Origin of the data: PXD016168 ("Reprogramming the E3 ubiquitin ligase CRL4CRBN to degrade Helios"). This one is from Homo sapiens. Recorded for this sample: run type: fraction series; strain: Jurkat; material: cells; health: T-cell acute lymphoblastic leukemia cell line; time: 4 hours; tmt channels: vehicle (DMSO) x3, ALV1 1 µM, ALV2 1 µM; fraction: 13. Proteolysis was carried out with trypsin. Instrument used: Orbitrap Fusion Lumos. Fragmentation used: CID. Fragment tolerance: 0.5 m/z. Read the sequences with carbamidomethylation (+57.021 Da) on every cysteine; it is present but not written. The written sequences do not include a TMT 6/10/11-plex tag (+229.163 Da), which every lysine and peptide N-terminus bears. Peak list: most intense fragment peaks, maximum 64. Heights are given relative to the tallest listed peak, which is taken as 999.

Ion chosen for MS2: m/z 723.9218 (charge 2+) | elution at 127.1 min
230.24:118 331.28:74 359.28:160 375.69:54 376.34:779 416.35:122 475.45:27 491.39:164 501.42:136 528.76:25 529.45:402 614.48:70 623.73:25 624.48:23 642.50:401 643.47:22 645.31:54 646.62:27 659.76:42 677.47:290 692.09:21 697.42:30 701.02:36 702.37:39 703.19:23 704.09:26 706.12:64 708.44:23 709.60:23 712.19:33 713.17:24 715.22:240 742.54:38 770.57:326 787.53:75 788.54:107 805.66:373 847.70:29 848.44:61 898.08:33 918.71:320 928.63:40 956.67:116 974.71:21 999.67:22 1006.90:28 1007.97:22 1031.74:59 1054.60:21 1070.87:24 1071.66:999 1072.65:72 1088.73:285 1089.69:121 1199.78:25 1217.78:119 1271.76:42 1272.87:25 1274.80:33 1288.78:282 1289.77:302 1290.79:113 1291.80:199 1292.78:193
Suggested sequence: EGLIQWDK
Confidence: 0.99
Elemental formula: C61[13C]8H109N13[15N]2O18
Theoretical neutral mass: 1445.8284 Da
Precursor error: +0.4 ppm
Share of listed intensity explained: 72%
Bond coverage: 7 of 7
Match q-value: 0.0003
Protein: Cell surface A33 antigen (GPA33, Q99795)
Position in protein: 53-60
Species: Homo sapiens
Residues the ladder does not order: none
Matched peaks:
376.34 y1 +K
491.39 y2 +D
677.47 y3 +W
805.66 y4 +Q
918.71 y5 +I
1031.74 y6 +L
1088.73 y7 +G
359.28 b1 +E
416.35 b2 +G
529.45 b3 +L
642.50 b4 +I
770.57 b5 +Q
956.67 b6 +W
1071.66 b7 +D
787.53 y4-18
788.54 y4-17
1054.60 b7-17
331.28 a1
501.42 a3
614.48 a4
742.54 a5
928.63 a6
715.22 p-18^2
643.47 b4+i
1072.65 b7+i
1089.69 y7+i